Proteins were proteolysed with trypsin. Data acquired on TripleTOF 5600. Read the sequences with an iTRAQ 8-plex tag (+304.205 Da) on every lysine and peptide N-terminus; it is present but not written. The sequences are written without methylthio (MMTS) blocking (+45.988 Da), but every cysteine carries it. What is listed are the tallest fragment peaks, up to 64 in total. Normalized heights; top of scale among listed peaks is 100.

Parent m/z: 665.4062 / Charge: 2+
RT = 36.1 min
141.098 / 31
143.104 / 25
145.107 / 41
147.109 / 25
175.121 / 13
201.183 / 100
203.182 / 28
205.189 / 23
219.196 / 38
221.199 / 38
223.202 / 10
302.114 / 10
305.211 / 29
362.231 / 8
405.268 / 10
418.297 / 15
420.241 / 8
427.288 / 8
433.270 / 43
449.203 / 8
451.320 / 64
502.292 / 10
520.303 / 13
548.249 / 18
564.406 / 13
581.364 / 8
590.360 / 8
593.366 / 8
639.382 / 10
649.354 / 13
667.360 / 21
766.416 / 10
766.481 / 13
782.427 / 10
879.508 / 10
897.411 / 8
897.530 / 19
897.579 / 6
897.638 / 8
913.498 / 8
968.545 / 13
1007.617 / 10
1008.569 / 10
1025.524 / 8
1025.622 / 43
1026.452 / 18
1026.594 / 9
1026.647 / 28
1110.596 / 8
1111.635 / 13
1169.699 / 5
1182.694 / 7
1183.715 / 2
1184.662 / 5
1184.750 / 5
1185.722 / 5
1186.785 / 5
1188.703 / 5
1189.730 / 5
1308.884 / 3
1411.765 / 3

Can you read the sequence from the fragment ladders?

Neutral precursor mass: 1328.798 Da, from m/z 665.4062 at charge 2+.

y ladder as read from the C-terminus, with water plus a proton (19.018) as the base:
y1 451.320: +432.302 = K(+304.21)
y2 564.406: +113.086 = L/I
y 897.530: +333.124 = maybe M(+15.99) + W; order not shown
From: last y ion; to: whole peptide (MH+); difference: 432.28 = maybe Q, or A + G, after taking off the terminal +304.21; order not shown

The b series is read from the N-terminus and starts from a proton (1.007):
b1 362.231: +361.224 = G with the terminal +304.21
b2 433.270: +71.039 = A
b3 520.303: +87.033 = S
b5 766.416: +246.113 = maybe M(+15.99) + V; order not shown
b6 879.508: +113.092 = L/I
From the last b ion up to MH+ less water: 432.29 = K(+304.21)

What the steps support is GAS[246.113 Da]LK; they leave the rest open. I and L are not distinguished.

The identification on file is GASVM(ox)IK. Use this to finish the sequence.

Gap 246.113 -> VM(ox) (246.104)
Whole peptide: calculated 1328.795 Da, measured 1328.798.

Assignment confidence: 98%
Ions assigned: 305.211 intact tag, 362.231 b1, 433.270 b2, 451.320 y1, 502.292 b3-H2O, 520.303 b3, 564.406 y2, 766.416 b5, 879.508 b6, 897.530 y5